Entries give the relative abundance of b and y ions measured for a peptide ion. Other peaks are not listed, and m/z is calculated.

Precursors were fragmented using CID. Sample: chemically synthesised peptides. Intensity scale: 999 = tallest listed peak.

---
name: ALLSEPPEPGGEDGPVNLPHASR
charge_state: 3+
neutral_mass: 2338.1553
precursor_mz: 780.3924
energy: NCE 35
peak_mz: [262.151,284.154,298.213,333.188,340.696,385.245,397.717,447.251,470.247,495.778,514.287,524.288,567.300,611.340,646.323,680.384,703.345,708.393,751.871,794.427,816.392,837.435,864.919,893.495,913.445,934.488,977.966,990.548,991.509,1021.482,1039.513,1047.569,1048.531,1078.024,1083.029,1134.566,1162.596,1177.573,1291.639,1292.600,1349.622,1405.682,1502.735,1545.743,1772.870]
intensity: [1,1,12,1,3,6,2,1,3,4,69,9,9,5,1,7,1,2,46,4,3,10,30,1,999,1,47,2,1,127,3,11,5,47,1,1,1,1,1,2,1,1,1,1,1]
annotation: ["y2","y5²⁺","b3","y3","y6²⁺","b4","y7²⁺","y8²⁺","y4","y9²⁺","b5","y10²⁺","y5","b6","y12²⁺","y6","y14²⁺","b7","y15²⁺","y7","y16²⁺","b8","y17²⁺","y8","y18²⁺","b9","y19²⁺","y9","b10","y20²⁺","b21²⁺","y10","b11","y21²⁺","b22²⁺","y22²⁺","y11","b12","y12","b13","b14","y14","y15","b16","b18"]

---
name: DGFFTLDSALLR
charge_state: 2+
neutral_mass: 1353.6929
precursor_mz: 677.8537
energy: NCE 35
peak_mz: [288.203,320.124,337.695,394.237,401.287,467.193,472.324,518.295,559.356,568.240,591.830,620.340,674.383,681.324,787.467,796.351,883.383,888.515,954.420,1035.583,1067.504,1180.589,1182.652]
intensity: [193,404,1,5,227,200,176,122,619,231,139,16,12,3,673,136,91,999,129,790,149,169,8]
annotation: ["y2","b3","y6²⁺","y7²⁺","y3","b4","y4","y9²⁺","y5","b5","y10²⁺","y11²⁺","y6","b6","y7","b7","b8","y8","b9","y9","b10","b11","y10"]

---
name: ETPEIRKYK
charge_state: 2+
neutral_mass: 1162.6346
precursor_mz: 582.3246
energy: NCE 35
peak_mz: [231.098,310.176,328.150,354.232,418.753,427.740,438.271,457.193,467.279,509.272,517.803,570.277,594.372,707.456,726.378,836.499,854.473,933.552,1017.536,1034.599]
intensity: [23,61,3,25,7,15,21,11,999,405,305,12,38,77,24,58,70,143,99,3]
annotation: ["b2","y2","b3","y5²⁺","y6²⁺","b7²⁺","y3","b4","y7²⁺","b8²⁺","y8²⁺","b5","y4","y5","b6","y6","b7","y7","b8","y8"]

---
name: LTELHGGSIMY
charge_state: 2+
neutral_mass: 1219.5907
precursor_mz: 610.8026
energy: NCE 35
peak_mz: [182.081,215.139,313.122,326.177,344.182,398.203,426.206,439.215,454.745,457.266,503.737,554.261,570.259,594.325,627.281,651.346,708.367,764.340,795.400,877.424,908.484,1006.466,1039.524,1107.514]
intensity: [240,48,633,31,24,20,55,55,182,563,148,52,16,358,265,27,62,102,126,60,999,152,801,27]
annotation: ["y1","b2","y2","b6²⁺","b3","b8²⁺","y3","y8²⁺","b9²⁺","b4","y9²⁺","y10²⁺","y5","b5","y6","b6","b7","y7","b8","y8","b9","y9","b10","y10"]

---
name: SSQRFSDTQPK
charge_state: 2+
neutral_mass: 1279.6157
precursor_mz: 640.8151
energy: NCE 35
peak_mz: [244.166,303.130,303.653,347.169,404.683,455.207,459.231,473.272,489.754,519.236,553.783,567.762,588.299,597.299,606.299,675.331,693.331,808.358,822.399,909.406,978.500,1037.465,1106.559,1134.517]
intensity: [370,3,3,1,5,26,29,476,11,23,11,32,17,33,24,18,29,902,26,56,9,999,7,8]
annotation: ["y2","b3","b5²⁺","b6²⁺","b7²⁺","b8²⁺","b4","y4","y8²⁺","b9²⁺","y9²⁺","b10²⁺","y5","y10²⁺","b5","y6","b6","b7","y7","b8","y8","b9","y9","b10"]

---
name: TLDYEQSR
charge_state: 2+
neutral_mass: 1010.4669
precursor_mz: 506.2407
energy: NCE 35
peak_mz: [175.119,215.139,260.130,262.151,330.166,341.661,390.210,399.175,455.717,493.229,519.252,622.272,682.315,750.330,797.342,837.362,910.427]
intensity: [7,216,1,31,113,1,66,17,30,40,113,26,173,13,999,7,6]
annotation: ["y1","b2","y4²⁺","y2","b3","y5²⁺","y3","y6²⁺","y7²⁺","b4","y4","b5","y5","b6","y6","b7","y7"]

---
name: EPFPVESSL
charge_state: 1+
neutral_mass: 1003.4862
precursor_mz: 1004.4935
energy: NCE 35
peak_mz: [306.166,374.171,435.209,471.224,534.277,570.292,631.330,699.335,778.398,786.367,873.399,875.451]
intensity: [3,8,29,5,7,64,999,101,361,79,100,24]
annotation: ["y3","b3","y4","b4","y5","b5","y6","b6","y7","b7","b8","y8"]

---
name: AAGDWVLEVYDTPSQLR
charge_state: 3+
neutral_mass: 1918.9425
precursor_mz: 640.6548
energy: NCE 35
peak_mz: [200.103,252.150,288.203,300.677,315.130,351.201,408.714,416.262,490.246,501.209,503.294,539.780,600.278,600.346,604.301,660.843,701.394,710.378,713.362,803.417,816.421,842.404,860.931,889.441,924.960,941.473,979.484,1078.553,1104.536,1219.563,1320.611,1320.679,1417.663]
intensity: [14,4,30,23,185,10,4,14,16,311,50,10,513,513,55,59,999,30,175,31,31,204,9,76,14,297,13,3,82,12,4,4,1]
annotation: ["b3","y4²⁺","y2","y5²⁺","b4","y6²⁺","y7²⁺","y3","y8²⁺","b5","y4","y9²⁺","b6","y5","y10²⁺","y11²⁺","y6","y12²⁺","b7","y13²⁺","y7","b8","y14²⁺","y15²⁺","y16²⁺","b9","y8","y9","b10","b11","b12","y11","b13"]